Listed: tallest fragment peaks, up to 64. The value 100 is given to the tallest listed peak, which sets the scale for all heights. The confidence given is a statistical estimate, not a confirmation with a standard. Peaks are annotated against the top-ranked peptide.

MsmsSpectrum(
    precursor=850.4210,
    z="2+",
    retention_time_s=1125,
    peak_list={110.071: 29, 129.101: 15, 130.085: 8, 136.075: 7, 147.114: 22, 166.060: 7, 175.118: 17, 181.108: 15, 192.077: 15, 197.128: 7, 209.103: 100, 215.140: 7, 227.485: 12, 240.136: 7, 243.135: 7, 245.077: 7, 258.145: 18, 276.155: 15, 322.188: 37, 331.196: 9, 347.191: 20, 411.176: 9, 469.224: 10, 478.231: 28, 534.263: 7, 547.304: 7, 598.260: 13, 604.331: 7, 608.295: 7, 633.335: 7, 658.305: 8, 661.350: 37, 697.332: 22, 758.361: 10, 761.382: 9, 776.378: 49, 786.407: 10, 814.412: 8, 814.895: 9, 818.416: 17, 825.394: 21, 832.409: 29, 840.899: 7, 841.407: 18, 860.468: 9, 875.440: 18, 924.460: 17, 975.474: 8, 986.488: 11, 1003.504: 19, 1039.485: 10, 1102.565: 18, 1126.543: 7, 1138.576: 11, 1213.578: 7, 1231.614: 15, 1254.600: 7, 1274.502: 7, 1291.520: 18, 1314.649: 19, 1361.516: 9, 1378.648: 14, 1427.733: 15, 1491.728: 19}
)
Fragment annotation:
- y1, 147.11
- y2, 276.16
- y3, 347.19
- y5, 547.30
- y6, 604.33
- y7, 661.35
- y8, 776.38
- y9, 875.44
- y10, 1003.50
- y11, 1102.57
- y12, 1231.61
- y13, 1378.65
- y14, 1491.73
- y15^2, 814.90
- b2, 209.10
- b3, 322.19
- b4, 469.22
- b5, 598.26
- b6, 697.33
- b7, 825.39
- b8, 924.46
- b9, 1039.49
- b12, 1254.60
- y1-H2O, 129.10
- y1-NH3, 130.09
- y2-H2O, 258.15
- y8-H2O, 758.36
- y10-NH3, 986.49
- y13-CH4SO, 1314.65
- y14-CH4SO, 1427.73
- b5-CH4SO, 534.26
- b6-CH4SO, 633.34
- a2, 181.11
- precursor-CH4SO^2, 818.42
- precursor-H2O^2, 841.41
- immonium H, 110.07
Top candidate: AHLM[Oxidation]EVQVN[Deamidated]GGTVAEK - confident
Chemical formula: C71H118N20O26S; Calculated mass: 1698.8247 Da; Precursor mass error: +1.6 ppm; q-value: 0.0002; Taxon: Bos taurus; Order taken from the database: none

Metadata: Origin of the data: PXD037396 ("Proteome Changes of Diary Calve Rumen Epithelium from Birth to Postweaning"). The sample was taken from Bos taurus. Recorded for this sample: strain: Holstein; material: rumen epithelium. The enzyme used for digestion was trypsin. Mass spectrometer: Q Exactive HF. Fragmentation method: HCD.